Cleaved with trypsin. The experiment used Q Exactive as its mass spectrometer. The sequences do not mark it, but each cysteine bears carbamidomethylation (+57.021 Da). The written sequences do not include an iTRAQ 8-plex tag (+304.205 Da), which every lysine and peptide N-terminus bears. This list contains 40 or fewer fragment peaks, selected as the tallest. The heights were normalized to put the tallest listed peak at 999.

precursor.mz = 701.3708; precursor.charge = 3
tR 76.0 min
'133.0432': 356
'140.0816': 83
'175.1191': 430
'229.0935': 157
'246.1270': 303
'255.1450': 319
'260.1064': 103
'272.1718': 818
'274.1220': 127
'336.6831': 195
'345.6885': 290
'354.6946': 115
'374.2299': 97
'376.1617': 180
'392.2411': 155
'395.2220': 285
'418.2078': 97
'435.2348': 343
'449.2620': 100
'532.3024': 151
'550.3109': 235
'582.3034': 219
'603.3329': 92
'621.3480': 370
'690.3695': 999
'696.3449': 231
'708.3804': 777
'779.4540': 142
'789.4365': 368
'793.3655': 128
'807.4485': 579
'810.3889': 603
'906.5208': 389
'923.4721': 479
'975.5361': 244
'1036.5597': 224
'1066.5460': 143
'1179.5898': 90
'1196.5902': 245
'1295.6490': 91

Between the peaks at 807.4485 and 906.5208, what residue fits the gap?
The peaks are 99.0723 apart, matching valine (V) with residue mass 99.0684.

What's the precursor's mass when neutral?
Multiplying (m/z − 1.00728) by 3 gives a neutral mass of 2101.091 Da.

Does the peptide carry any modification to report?
No modifications to list.

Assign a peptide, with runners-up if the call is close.
SGTASVVCLLNNFYPR
P(correct): 99%

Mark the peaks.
{"133.0432": "immonium C(cam)", "175.1191": "y1", "229.0935": "int. NN", "246.1270": "int. CL-28", "255.1450": "y2-17", "260.1064": "int. VC", "272.1718": "y2", "274.1220": "int. CL", "376.1617": "int. NNF", "392.2411": "b1", "418.2078": "y3-17", "435.2348": "y3", "449.2620": "b2", "532.3024": "b3-18", "550.3109": "b3", "582.3034": "y4", "603.3329": "b4-18", "621.3480": "b4", "690.3695": "b5-18", "696.3449": "y5", "708.3804": "b5", "779.4540": "a6", "789.4365": "b6-18", "793.3655": "y6-17", "807.4485": "b6", "810.3889": "y6", "906.5208": "b7", "923.4721": "y7", "1036.5597": "y8", "1066.5460": "b8", "1196.5902": "y9", "1295.6490": "y10"}

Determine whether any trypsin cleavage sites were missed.
None were missed.

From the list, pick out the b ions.
b1, b2, b3, b4, b5, b6, b7 and b8.

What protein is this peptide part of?
Immunoglobulin kappa constant (IGKC, P01834), residues 20 to 35 (not unique: other genes encoding it, 1).